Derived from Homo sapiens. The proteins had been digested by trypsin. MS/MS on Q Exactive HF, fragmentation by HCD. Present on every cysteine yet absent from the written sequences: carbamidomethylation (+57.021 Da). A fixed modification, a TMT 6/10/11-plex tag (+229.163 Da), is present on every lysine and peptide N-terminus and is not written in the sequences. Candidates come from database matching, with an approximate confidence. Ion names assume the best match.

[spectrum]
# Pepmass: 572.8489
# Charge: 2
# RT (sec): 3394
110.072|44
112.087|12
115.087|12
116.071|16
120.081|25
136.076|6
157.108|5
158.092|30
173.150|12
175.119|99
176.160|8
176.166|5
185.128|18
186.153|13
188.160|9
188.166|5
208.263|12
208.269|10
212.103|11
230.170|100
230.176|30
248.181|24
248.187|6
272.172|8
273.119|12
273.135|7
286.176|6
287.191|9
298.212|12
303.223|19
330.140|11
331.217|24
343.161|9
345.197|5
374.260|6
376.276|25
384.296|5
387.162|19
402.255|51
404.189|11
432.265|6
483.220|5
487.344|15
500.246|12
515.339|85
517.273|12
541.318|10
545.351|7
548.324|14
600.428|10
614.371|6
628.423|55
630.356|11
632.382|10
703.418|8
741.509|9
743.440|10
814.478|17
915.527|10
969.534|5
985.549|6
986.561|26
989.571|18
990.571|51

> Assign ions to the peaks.
230.170: tag ion
175.119: y1
515.339: b3
628.423: b4
402.255: b2
158.092: y1-NH3
331.217: b1
303.223: a1
387.162: y4-NH3
185.128: AL internal
814.478: y8
487.344: a3
298.212: ALI internal
112.087: imm R-NH3
273.119: y2-NH3
517.273: y5
500.246: y5-NH3
404.189: y4
630.356: y6
330.140: y3-NH3
743.440: y7
600.428: a4
741.509: b5
343.161: LGGD internal
374.260: a2
157.108: y1-H2O

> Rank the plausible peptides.
TALILGGDR - firm

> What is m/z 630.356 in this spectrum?
Ion: y6. m/z: 630.356. Corresponds to the last 6 residues (ILGGDR), charge 1+.

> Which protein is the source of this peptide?
ATP-dependent RNA helicase DDX54 (DDX54, Q8TDD1), residues 197 to 205.

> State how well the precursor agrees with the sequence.
Against the calculated m/z of 572.8480, the error is +1.6 ppm.